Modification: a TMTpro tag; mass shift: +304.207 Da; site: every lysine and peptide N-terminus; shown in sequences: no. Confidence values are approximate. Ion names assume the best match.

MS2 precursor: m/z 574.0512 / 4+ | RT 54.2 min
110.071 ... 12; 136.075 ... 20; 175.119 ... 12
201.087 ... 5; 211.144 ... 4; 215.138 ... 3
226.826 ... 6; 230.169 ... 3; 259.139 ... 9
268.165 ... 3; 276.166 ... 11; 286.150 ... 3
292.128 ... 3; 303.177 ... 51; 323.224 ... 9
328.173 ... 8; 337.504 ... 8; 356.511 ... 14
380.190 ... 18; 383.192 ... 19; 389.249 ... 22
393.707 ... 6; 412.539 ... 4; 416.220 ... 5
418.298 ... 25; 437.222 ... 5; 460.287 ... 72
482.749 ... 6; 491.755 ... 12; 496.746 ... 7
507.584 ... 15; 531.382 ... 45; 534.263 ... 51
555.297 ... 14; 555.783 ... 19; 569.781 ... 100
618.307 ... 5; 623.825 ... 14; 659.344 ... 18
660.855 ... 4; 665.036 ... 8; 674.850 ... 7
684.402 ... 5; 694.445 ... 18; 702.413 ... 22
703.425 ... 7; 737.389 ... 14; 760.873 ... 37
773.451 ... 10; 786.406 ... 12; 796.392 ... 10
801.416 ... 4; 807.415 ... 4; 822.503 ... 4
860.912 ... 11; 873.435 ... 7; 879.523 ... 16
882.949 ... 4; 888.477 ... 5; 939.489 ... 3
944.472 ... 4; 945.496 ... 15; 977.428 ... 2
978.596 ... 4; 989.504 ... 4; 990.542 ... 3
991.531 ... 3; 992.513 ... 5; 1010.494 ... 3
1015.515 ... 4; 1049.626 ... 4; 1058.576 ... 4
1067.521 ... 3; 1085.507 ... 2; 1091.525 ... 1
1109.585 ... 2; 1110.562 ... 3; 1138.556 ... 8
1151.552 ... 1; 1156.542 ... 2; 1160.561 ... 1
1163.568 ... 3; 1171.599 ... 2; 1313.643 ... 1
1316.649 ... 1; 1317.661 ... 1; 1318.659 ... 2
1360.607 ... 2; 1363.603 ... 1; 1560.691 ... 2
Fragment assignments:
175.119,y1
276.166,y2
389.249,y3
460.287,y4
702.413,y6
773.451,y7
888.477,y8
945.496,y9
1058.576,y10
786.406,b5
393.707,b5^2+
873.435,b6
437.222,b6^2+
1010.494,b7
337.504,b7^3+
1067.521,b8
534.263,b8^2+
356.511,b8^3+
1138.556,b9
569.781,b9^2+
380.190,b9^3+
618.307,b10^2+
412.539,b10^3+
674.850,b11^2+
760.873,b13^2+
507.584,b13^3+
796.392,b14^2+
860.912,b15^2+
259.139,y2-NH3
684.402,y6-H2O
496.746,b7-H2O^2+
1110.562,a9
201.087,internal-AE
211.144,internal-PL
215.138,internal-LT
268.165,internal-PLG
383.192,internal-PLGD
110.071,imm(H)
Match: AGTHDSHGAPLGDAEIALTR (confident, 99%)
Elemental formula: C91[13C]7H158N28[15N]2O33
Theoretical neutral mass: 2292.1783 Da
Precursor mass error: -1.1 ppm
Cleavages seen: 15 of 19
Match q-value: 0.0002
Observed mass: 2292.176 Da
Order taken from the database: A1-D5

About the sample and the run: The protease here was trypsin. Analysis was carried out on Orbitrap Fusion Lumos.